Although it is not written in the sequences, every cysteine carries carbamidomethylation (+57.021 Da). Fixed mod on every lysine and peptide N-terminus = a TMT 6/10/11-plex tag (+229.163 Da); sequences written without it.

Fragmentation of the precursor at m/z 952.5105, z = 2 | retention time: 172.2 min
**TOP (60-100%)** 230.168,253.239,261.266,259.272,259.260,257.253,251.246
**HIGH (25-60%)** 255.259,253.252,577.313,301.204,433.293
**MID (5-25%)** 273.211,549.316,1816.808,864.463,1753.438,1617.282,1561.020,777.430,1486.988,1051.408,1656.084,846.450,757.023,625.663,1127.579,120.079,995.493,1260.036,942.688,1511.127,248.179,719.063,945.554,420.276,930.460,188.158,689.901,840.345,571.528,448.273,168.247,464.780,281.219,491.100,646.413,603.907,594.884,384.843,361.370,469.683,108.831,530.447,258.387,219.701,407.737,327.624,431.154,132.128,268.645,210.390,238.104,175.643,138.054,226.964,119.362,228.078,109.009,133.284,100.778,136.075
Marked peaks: y2 (433.293), y8 (1127.579), b1 (301.204), b2 (448.273), b3 (577.313), b5 (777.430), b6 (864.463), b7 (995.493), b6-H2O (846.450), a1 (273.211), a2 (420.276), a3 (549.316), imm. F (120.079), whole tag (230.168)
Rank 1: AFEVTSMFSELGK
Confidence in the match: 99%
Other candidates: none
Theoretical neutral mass: 1903.0167 Da | Mass error: -5.4 ppm | Share of listed intensity explained: 26% | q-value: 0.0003 | From protein: Endothelin-converting enzyme 1 (MGAL_10B047999, A0A8B6EW32) | Taxon: Mytilus galloprovincialis | Order taken from the database: V4-T5, F8-L11, G12-K13

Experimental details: Sample species: Mytilus galloprovincialis. Conditions of this sample: material: oocytes; multiplexed conditions: seawater control, DMSO 1.5 M, ethylene glycol 1.5 M, each cryoprotectant with flash freezing or monitored slow freezing; fraction: 7. Proteins were cut into peptides with trypsin. What were the spectra measured on? LTQ Orbitrap Elite.